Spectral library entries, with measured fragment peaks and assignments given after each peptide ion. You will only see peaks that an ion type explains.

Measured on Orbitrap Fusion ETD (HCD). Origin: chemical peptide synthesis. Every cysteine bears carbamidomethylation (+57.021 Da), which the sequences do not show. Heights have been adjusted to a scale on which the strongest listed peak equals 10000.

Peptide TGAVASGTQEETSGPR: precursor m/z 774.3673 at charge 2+
143.12 ... 354 = int. AV-CO
159.08 ... 2399 = b(2)
171.11 ... 508 = int. AV
212.10 ... 653 = b(3)-H2O
230.11 ... 9778 = b(3)
272.17 ... 324 = y(2)
299.17 ... 331 = int. GAVA
301.19 ... 3320 = a(4)
311.17 ... 537 = b(4)-H2O
329.18 ... 3516 = b(4)
372.23 ... 379 = a(5)
382.21 ... 1271 = b(5)-H2O
400.22 ... 1496 = b(5)
416.22 ... 483 = y(4)
459.26 ... 402 = a(6)
469.24 ... 437 = b(6)-H2O
487.25 ... 591 = b(6)
517.27 ... 1419 = y(5)
574.76 ... 383 = y(11)++
610.28 ... 1047 = y(12)++
646.31 ... 1581 = y(6)
650.82 ... 362 = y(13)-H2O++
651.32 ... 397 = y(13)-H2O++ M+1
659.82 ... 997 = y(13)++
765.37 ... 1143 = precursor-H2O++
765.86 ... 1529 = precursor-NH3++
903.41 ... 2098 = y(8)
1004.46 ... 1938 = y(9)
1061.49 ... 6032 = y(10)
1130.52 ... 586 = y(11)-H2O
1131.49 ... 977 = y(11)-NH3
1148.52 ... 10000 = y(11)
1201.54 ... 1627 = b(13)-H2O
1219.55 ... 9785 = b(13)
1318.61 ... 564 = y(13)
Match confidence: almost certain